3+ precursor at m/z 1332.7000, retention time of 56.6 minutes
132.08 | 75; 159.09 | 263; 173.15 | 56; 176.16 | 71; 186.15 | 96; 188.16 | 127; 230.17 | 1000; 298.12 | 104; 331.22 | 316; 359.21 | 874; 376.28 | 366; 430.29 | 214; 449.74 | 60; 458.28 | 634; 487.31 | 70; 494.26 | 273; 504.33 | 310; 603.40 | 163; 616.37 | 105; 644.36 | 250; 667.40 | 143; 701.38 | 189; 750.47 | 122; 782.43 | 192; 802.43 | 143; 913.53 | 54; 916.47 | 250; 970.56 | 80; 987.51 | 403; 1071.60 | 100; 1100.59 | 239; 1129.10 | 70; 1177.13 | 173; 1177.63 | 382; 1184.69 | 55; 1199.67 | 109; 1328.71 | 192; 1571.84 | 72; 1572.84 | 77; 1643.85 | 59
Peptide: [TMT6plex]-EVWGTNALVEWQPPK[TMT6plex]DDGNSEITGYFVQK[TMT6plex] at M+1
Certainty: high
Chemical formula: C174[13C]12H279N40[15N]3O54
Monoisotopic mass: 3994.0721 Da
Explained intensity: 88%
Backbone bonds with an ion: 20 of 28
From protein: Myosin-binding protein C, fast-type (Mybpc2, Q5XKE0)
Residues: 938-966
Measured neutral mass: 3995.078 Da (M+1 peak)
Stretches of unproven order: W11-Q12, P13-D17, G18-E21
Matched peaks:
132.08 | 75 <unknown>; 159.09 | 263 <imm W>; 173.15 | 56 <unknown>; 176.16 | 71 <unknown>; 186.15 | 96 <unknown>; 188.16 | 127 <unknown>; 230.17 | 1000 <cleaved tag>; 298.12 | 104 <unknown>; 331.22 | 316 <a1>; 359.21 | 874 <b1>; 376.28 | 366 <y1>; 430.29 | 214 <a2>; 449.74 | 60 <unknown>; 458.28 | 634 <b2>; 487.31 | 70 <y2-17>; 494.26 | 273 <unknown>; 504.33 | 310 <y2>; 603.40 | 163 <y3>; 616.37 | 105 <a3>; 644.36 | 250 <b3>; 667.40 | 143 <int PPK[TMT6plex]D>; 701.38 | 189 <b4>; 750.47 | 122 <y4>; 782.43 | 192 <int PPK[TMT6plex]DD>; 802.43 | 143 <b5>; 913.53 | 54 <y5>; 916.47 | 250 <b6>; 970.56 | 80 <y6>; 987.51 | 403 <b7>; 1071.60 | 100 <y7>; 1100.59 | 239 <b8>; 1129.10 | 70 <unknown>; 1177.13 | 173 <y17^2+>; 1177.63 | 382 <y17^2+ M+1>; 1184.69 | 55 <y8>; 1199.67 | 109 <b9>; 1328.71 | 192 <b10>; 1571.84 | 72 <y12>; 1572.84 | 77 <y12 M+1>; 1643.85 | 59 <unknown>

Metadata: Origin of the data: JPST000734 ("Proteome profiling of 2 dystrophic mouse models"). The sample comes from Mus musculus. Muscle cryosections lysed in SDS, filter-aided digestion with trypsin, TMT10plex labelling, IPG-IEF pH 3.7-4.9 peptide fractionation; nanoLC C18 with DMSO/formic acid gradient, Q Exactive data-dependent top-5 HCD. Sample details: strain: C57BL/6 background; material: tibialis anterior muscle; health: mixed: healthy and Duchenne muscular dystrophy models; multiplexed genotypes: wild type, mdx, mdx52 (3 mice each); fraction: IEF fraction 27. The proteins underwent trypsin digestion. Mass spectrometer Q Exactive, fragmentation HCD.